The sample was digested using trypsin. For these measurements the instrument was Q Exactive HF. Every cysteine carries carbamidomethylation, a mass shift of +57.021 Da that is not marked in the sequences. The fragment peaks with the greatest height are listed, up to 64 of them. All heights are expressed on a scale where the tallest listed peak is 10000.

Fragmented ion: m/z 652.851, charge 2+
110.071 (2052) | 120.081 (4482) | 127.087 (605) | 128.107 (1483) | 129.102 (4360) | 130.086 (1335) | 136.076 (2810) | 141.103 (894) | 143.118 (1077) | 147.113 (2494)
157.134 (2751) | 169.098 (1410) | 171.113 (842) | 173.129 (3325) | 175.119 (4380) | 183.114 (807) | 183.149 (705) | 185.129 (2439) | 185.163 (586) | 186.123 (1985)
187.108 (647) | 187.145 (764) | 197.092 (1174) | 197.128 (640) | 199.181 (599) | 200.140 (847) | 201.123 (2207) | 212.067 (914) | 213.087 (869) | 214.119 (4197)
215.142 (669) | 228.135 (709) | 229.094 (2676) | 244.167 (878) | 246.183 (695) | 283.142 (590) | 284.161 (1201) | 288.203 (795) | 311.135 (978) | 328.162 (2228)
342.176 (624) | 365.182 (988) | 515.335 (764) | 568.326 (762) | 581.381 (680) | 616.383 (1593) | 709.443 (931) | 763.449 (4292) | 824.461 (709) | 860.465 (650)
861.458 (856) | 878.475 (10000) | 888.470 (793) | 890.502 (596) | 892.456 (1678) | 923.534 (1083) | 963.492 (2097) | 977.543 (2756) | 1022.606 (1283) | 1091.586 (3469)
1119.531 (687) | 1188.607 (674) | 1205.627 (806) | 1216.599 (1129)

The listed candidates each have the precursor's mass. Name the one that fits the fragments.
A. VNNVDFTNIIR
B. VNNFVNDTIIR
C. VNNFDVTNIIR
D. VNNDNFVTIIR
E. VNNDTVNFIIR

Choice A (VNNVDFTNIIR).

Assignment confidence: 99%
Identified fragments:
mz,ion
120.081,immonium F
175.119,y1
186.123,a2
197.092,b2-17
200.140,int(NI-28)
214.119,b2
228.135,int(NI)
229.094,int(NN)
288.203,y2
311.135,b3-17
328.162,b3
515.335,y4
616.383,y5
763.449,y6
860.465,y7-18
878.475,y7
977.543,y8
1091.586,y9
1188.607,y10-17
1205.627,y10